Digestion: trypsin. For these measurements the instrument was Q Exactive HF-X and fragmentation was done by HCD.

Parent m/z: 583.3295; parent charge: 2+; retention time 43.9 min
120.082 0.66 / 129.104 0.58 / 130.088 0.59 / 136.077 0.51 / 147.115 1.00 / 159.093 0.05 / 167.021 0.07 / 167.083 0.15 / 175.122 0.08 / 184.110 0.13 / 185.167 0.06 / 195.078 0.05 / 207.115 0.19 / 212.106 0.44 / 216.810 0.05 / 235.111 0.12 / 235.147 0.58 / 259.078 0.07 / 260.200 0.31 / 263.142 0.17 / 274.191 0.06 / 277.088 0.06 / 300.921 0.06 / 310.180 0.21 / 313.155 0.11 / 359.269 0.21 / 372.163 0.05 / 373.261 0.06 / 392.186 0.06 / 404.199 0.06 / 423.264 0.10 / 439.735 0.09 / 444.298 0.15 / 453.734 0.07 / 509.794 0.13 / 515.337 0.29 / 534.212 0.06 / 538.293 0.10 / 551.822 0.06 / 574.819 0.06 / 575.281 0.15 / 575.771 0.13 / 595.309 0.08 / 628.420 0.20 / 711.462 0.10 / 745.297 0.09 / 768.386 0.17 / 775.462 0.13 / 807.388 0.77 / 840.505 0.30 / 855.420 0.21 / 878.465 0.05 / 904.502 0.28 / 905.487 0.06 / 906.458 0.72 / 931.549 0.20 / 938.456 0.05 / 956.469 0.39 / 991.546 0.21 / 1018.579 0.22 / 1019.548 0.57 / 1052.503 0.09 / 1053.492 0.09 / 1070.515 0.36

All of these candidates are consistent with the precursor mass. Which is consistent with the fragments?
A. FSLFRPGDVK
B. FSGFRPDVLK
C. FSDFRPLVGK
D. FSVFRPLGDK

B fits best.

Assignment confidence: 99%
Fragment annotation:
y1: 147.115
y2: 260.200
y3: 359.269
y8: 931.549
y9: 1018.579
y9^2: 509.794
b2: 235.111
b5: 595.309
b7: 807.388
b7^2: 404.199
b8: 906.458
b8^2: 453.734
b9: 1019.548
y1-18: 129.104
y1-17: 130.088
a2: 207.115
a8: 878.465
a9: 991.546
p-17^2: 574.819
Imm-F: 120.082
Further peaks fit a co-eluting peptide: YVEM[Oxidation]IAAVVR, 2+, precursor 583.82. Ions: y1 175.122, b2 263.142, y2 274.191, y3 373.261, b3 392.186, y4 444.298, y5 515.337, y6 628.420, y7 775.462, y8 904.502